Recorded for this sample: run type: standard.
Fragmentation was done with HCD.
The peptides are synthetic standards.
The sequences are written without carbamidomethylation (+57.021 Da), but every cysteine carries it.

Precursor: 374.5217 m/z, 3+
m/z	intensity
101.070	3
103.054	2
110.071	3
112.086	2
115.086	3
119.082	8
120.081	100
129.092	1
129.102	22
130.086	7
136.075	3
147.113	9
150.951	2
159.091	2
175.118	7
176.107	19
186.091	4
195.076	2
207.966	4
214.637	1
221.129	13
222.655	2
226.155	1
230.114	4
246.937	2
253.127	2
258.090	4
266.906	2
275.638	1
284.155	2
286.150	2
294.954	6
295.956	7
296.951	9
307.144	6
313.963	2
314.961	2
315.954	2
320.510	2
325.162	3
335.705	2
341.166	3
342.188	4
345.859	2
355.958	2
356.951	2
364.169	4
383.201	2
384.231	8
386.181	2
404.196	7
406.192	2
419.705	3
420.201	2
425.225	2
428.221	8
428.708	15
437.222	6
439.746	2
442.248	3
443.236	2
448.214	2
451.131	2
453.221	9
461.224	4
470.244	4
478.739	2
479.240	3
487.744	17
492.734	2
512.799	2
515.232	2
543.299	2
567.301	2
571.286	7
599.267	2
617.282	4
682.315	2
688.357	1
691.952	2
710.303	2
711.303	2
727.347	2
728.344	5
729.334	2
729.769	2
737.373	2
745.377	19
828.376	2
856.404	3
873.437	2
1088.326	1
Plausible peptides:
1) FTQGRQPCK 0.99
Mods: only the fixed ones | Molecular formula: C47H76N16O14S | Calculated monoisotopic mass: 1120.5448 Da
Peak labels:
* 147.113 = y1
* 307.144 = y2
* 404.196 = y3
* 688.357 = y5
* 745.377 = y6
* 873.437 = y7
* 437.222 = y7²⁺
* 487.744 = y8²⁺
* 129.102 = y1-H2O
* 130.086 = y1-NH3
* 515.232 = y4-NH3
* 728.344 = y6-NH3
* 856.404 = y7-NH3
* 428.708 = y7-NH3²⁺
* 478.739 = y8-H2O²⁺
* 221.129 = a2
* 230.114 = int(TQ)
* 258.090 = int(PC)
* 342.188 = int(QGR)
* 443.236 = int(TQGR)
* 470.244 = int(QGRQ)
* 101.070 = Imm-Q
* 112.086 = Imm-R-NH3
* 120.081 = Imm-F
* 479.240 = y8-H2O²⁺ iso1